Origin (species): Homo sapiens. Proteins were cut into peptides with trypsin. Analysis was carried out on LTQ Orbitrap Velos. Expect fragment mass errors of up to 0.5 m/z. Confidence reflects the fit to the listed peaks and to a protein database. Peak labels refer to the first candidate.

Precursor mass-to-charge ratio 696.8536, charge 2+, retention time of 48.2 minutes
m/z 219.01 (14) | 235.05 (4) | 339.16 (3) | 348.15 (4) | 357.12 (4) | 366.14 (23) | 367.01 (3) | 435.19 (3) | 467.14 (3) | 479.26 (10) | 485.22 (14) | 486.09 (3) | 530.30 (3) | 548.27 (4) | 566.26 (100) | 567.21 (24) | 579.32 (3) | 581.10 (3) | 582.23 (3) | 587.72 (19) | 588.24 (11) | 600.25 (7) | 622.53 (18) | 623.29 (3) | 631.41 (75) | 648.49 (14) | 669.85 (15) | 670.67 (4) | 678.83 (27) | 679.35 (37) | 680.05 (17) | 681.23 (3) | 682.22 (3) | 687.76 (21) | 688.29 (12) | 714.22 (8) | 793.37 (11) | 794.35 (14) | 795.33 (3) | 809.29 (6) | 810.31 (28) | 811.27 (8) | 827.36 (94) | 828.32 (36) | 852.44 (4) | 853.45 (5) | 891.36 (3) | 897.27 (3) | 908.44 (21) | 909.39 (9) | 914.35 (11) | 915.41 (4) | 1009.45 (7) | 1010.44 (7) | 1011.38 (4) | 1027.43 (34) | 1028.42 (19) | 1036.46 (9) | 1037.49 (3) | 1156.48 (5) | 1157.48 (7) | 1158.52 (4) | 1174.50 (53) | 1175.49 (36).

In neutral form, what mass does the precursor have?
1391.693 Da, which is the difference m/z − 1.00728 multiplied by 2.

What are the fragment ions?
{"y(2) +SL": 219.01, "y(3) +F": 366.14, "y(4) +L": 479.26, "y(5) +S": 566.26, "y(6) +I": 679.35, "y(7) +N": 793.37, "y(8) +D": 908.44, "y(9) +Q": 1036.46, "b(3) +ENI": 357.12, "b(4) +Q": 485.22, "b(5) +D": 600.25, "b(6) +N": 714.22, "b(7) +I": 827.36, "b(8) +S": 914.35, "b(9) +L": 1027.43, "b(10) +F": 1174.50, "y(3)-H2O": 348.15, "y(5)-H2O": 548.27, "y(8)-NH3": 891.36, "b(3)-H2O": 339.16, "b(4)-H2O": 467.14, "b(5)-H2O": 582.23, "b(7)-H2O": 809.29, "b(7)-NH3": 810.31, "b(8)-NH3": 897.27, "b(9)-H2O": 1009.45, "b(9)-NH3": 1010.44, "b(10)-H2O": 1156.48, "b(10)-NH3": 1157.48, "precursor-H2O++": 687.76, "y(3) iso1": 367.01, "b(4) iso1": 486.09, "y(5) iso1": 567.21, "b(7)-NH3 iso1": 811.27, "b(7) iso1": 828.32, "y(8) iso1": 909.39, "b(8) iso1": 915.41, "b(9)-NH3 iso1": 1011.38, "b(9) iso1": 1028.42, "y(9) iso1": 1037.49, "b(10)-NH3 iso1": 1158.52, "b(10) iso1": 1175.49}

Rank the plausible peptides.
#1 ENIQDNISLFSL [secure, 99%]

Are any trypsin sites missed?
No site was missed.